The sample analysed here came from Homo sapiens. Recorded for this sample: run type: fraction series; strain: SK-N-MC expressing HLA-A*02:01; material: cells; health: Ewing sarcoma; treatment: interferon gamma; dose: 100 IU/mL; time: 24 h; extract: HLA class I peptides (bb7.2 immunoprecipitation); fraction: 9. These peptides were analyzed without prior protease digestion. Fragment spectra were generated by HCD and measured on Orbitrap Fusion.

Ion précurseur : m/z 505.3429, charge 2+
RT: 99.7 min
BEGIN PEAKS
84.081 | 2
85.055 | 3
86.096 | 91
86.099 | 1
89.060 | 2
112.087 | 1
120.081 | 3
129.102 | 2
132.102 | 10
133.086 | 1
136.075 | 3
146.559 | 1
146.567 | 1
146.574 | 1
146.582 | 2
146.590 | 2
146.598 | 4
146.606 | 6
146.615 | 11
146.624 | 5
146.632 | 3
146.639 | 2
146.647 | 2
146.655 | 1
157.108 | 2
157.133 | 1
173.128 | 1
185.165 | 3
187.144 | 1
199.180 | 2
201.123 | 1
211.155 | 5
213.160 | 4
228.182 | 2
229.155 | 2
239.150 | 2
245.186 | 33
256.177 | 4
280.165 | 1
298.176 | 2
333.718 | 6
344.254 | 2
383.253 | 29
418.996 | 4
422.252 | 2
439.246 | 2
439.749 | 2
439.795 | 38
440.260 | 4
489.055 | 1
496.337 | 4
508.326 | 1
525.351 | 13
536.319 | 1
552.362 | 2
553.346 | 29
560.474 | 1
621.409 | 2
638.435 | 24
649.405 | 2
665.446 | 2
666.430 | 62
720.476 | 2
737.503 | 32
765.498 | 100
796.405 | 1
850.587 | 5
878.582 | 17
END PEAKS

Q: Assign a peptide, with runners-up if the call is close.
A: RVPSLLVLL (0.99)

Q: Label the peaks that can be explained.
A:
765.498,b7
86.096,imm(L/I)
666.430,b6
439.795,b8(2+)
245.186,y2
737.503,a7
383.253,b7(2+)
553.346,b5
638.435,a6
878.582,b8
525.351,a5
132.102,y1
333.718,b6(2+)
850.587,a8
256.177,b2
496.337,precursor-18(2+)
213.160,int. LV
440.260,b4
185.165,int. LV-28
239.150,b2-17
344.254,y3
228.182,a2
649.405,b6-17
298.176,int. PSL
422.252,b4-18
112.087,imm(R-17)
280.165,int. PSL-18
173.128,int. SL-28
201.123,int. SL
536.319,b5-17

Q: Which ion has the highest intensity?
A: m/z 765.498 is assigned as b7, that is, the first 7 residues (RVPSLLV), charge 1+.

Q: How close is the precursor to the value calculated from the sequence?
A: We calculate m/z 505.3421, so the error is +1.7 ppm.